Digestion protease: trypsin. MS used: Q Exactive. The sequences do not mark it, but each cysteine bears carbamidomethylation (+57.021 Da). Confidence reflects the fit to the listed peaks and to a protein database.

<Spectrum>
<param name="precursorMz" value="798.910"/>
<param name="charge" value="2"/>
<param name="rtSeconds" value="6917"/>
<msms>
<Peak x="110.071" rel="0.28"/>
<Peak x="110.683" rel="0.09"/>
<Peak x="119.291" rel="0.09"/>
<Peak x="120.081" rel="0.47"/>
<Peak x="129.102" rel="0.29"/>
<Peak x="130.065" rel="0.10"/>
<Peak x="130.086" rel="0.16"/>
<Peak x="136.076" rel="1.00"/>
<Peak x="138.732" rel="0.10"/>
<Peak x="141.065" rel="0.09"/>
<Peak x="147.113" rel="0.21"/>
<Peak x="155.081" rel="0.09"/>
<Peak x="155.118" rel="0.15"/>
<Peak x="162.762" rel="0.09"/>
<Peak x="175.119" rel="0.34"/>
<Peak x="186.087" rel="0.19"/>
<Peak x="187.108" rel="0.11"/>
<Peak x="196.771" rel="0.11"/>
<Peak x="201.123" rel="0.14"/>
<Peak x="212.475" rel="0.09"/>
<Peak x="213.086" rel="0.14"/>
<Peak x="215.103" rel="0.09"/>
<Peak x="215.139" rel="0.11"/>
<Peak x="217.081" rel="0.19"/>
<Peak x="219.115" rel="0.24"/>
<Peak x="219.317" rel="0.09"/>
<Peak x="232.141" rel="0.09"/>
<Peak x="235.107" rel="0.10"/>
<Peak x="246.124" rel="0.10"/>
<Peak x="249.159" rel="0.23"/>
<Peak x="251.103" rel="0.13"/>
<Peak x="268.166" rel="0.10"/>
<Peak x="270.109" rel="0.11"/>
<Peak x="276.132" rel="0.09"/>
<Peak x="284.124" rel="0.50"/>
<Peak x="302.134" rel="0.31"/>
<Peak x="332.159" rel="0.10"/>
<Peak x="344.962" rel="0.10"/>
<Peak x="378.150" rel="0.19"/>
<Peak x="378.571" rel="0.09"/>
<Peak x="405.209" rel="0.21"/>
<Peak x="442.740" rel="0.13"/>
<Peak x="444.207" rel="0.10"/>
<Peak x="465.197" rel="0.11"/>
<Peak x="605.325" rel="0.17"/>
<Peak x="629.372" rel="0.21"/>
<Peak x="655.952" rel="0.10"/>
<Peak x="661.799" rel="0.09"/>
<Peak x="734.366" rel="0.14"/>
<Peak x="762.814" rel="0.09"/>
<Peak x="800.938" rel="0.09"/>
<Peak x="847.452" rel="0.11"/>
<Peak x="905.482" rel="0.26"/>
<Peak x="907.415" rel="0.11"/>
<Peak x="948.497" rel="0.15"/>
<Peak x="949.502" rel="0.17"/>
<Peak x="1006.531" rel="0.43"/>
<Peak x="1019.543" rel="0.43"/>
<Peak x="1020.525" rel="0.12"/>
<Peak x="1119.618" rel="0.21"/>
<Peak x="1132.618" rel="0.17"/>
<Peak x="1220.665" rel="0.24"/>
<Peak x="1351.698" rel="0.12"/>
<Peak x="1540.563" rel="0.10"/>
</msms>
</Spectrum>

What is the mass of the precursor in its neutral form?
1595.805 Da, calculated as (m/z − 1.00728) × 2.

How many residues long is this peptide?
The peptide is 15 residues long.

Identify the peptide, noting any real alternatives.
DSVYLATIESLNSGK
Match confidence: firm, 99%

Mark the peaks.
y1-H2O	129.10
y1-NH3	130.09
imm. Y	136.08
y1	147.11
y2-NH3	187.11
b3-H2O	284.12
b3	302.13
y4	405.21
internal-ESLN	444.21
b4	465.20
y6	605.33
y7	734.37
y8	847.45
y9	948.50
y9 isotope	949.50
y10	1019.54
y11	1132.62